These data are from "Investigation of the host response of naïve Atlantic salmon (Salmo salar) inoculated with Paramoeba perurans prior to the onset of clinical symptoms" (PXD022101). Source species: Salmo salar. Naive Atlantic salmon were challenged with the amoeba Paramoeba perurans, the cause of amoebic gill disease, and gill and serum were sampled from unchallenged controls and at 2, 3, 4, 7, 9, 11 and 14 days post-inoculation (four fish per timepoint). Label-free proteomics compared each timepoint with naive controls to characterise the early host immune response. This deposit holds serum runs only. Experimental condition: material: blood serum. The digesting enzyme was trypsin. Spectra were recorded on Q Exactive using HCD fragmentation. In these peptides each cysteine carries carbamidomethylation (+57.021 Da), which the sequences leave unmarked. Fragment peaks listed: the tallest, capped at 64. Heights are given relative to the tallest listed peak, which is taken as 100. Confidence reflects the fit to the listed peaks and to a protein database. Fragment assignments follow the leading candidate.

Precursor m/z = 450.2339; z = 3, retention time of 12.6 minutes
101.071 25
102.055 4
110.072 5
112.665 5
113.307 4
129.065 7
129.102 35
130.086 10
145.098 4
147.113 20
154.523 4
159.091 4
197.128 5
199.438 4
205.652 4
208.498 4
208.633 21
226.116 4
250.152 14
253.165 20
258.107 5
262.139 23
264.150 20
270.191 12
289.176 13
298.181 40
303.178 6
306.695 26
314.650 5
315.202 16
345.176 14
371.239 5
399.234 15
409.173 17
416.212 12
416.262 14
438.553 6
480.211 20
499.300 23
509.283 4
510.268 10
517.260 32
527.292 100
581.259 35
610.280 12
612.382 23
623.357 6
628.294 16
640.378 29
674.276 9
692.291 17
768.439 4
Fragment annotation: y1 147.113 | y2 262.139 | y3 409.173 | y4 480.211 | y5 581.259 | b2 270.191 | b3 399.234 | b4 527.292 | b4²⁺ 264.150 | b5 640.378 | b6 768.439 | y1-H2O 129.102 | y1-NH3 130.086 | y3-CH4SO 345.176 | y4-CH4SO 416.212 | y5-CH4SO 517.260 | y6-NH3 692.291 | b2-NH3 253.165 | b4-H2O 509.283 | b4-NH3 510.268 | a3 371.239 | a4 499.300 | a5 612.382 | internal EQ 258.107 | imm(Q) 101.071 | imm(E) 102.055
Suggested sequence: IREQLQTAM[Oxidation]DK (99%)
Modifications: oxidation on M9 | Monoisotopic mass: 1347.6816 Da | Explained intensity: 68% | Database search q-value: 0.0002 | Neutral mass: 1347.680 Da | Stretches of unproven order: I1-R2